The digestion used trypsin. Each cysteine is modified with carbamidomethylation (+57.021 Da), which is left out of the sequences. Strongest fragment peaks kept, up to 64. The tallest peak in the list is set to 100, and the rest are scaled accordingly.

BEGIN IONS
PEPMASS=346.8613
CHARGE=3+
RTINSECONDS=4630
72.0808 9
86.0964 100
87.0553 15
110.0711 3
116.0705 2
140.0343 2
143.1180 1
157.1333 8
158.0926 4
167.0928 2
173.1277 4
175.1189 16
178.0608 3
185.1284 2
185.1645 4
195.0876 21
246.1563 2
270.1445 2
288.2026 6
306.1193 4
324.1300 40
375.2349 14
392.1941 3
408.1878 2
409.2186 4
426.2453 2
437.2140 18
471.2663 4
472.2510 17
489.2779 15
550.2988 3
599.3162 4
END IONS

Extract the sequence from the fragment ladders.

Precursor m/z 346.8613 at 3+ works out to 1037.562 Da neutral mass.

From a start of water plus a proton (19.018), the y ions read from the C-terminal end:
y1 175.1189: +156.1011 = R
y2 288.2026: +113.0837 = L/I
y3 375.2349: +87.0323 = S
y4 489.2779: +114.0430 = N
Delta (MH+ - last y): 549.29 = a gap, not read here

Here is the b series, read from the N-terminus and starting from a proton (1.007):
b2 195.0876: +194.0803 = a gap consistent with G + H
b3 324.1300: +129.0424 = E
b4 437.2140: +113.0840 = L/I
b5 550.2988: +113.0848 = L/I

The steps fix <gap 194.0803>ELLNSLR, where a mass stands for residues that they leave open. L is written for L/I.

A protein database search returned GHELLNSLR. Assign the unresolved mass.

194.0803 Da is GH, whose residues add up to 194.080.
The whole peptide comes to 1037.562 Da, against 1037.562 measured.

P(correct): 0.99
Annotation: immonium L/I 86.0964 | immonium N 87.0553 | immonium H 110.0711 | y1-NH3 158.0926 | a2 167.0928 | y1 175.1189 | b2 195.0876 | y2 288.2026 | b3-H2O 306.1193 | b3 324.1300 | y3 375.2349 | a4 409.2186 | b4 437.2140 | y4-H2O 471.2663 | y4-NH3 472.2510 | y4 489.2779 | b5 550.2988